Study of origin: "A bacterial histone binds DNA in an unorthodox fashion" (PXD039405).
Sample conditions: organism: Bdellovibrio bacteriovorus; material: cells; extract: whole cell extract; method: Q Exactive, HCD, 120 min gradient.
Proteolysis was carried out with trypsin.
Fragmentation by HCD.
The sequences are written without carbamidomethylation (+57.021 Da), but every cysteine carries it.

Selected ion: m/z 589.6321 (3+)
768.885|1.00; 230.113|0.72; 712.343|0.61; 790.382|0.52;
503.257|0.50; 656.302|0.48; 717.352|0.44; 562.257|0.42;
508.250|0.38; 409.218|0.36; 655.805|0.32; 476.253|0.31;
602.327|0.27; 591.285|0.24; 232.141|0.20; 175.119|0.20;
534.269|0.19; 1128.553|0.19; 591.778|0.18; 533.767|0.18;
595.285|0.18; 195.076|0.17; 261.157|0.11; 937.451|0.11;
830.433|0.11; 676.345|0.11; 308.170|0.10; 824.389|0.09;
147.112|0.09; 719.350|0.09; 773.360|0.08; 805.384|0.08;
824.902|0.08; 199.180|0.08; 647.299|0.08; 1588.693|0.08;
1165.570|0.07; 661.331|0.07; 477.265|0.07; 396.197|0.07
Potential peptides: {"LHGAEPANFLDVGGGANK": "confident"}
Formula: C77H119N23O25; Theoretical neutral mass: 1765.8747 Da; Mass error: -0.2 ppm; Explained intensity: 31%; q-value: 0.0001; Protein match: Succinate--CoA ligase [ADP-forming] subunit beta (sucC, Q6MGW1); Residues: 278-295; Residues whose order the peaks leave open: L1-G3, A4-E5, P6-A7, G14-A16
Fragment matches: 147.11 y1 | 261.16 y2 | 308.17 b3 | 503.26 y6 | 508.25 b5 | 602.33 y7 | 661.33 b13²⁺ | 676.35 b7 | 717.35 y8 | 773.36 b8-NH3 | 790.38 b8 | 830.43 y9 | 937.45 b9 | 1165.57 b11